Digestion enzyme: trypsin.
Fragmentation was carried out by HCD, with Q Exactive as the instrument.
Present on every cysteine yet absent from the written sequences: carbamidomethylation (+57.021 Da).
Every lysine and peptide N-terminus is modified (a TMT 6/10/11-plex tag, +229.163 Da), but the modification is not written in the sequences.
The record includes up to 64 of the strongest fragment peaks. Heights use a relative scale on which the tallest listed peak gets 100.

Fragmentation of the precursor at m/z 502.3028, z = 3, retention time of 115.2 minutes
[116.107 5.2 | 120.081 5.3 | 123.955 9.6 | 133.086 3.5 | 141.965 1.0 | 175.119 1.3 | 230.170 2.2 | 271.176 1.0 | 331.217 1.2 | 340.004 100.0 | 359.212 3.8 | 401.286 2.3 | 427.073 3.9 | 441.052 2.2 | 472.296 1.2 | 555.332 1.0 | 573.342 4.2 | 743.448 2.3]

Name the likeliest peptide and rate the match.
EITLGFVDLLR
Estimated probability: 0.99
Other possibilities: none

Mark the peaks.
{"120.081": "immonium F", "175.119": "y1", "230.170": "cleaved tag", "271.176": "y2-NH3", "331.217": "a1", "359.212": "b1", "401.286": "y3", "472.296": "b2", "555.332": "b3-H2O", "573.342": "b3", "743.448": "b5"}

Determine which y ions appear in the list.
y1 and y3.

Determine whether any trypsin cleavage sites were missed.
No, none.

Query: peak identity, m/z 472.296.
m/z 472.296 is due to b2, that is, the first 2 residues (EI), charge 1+.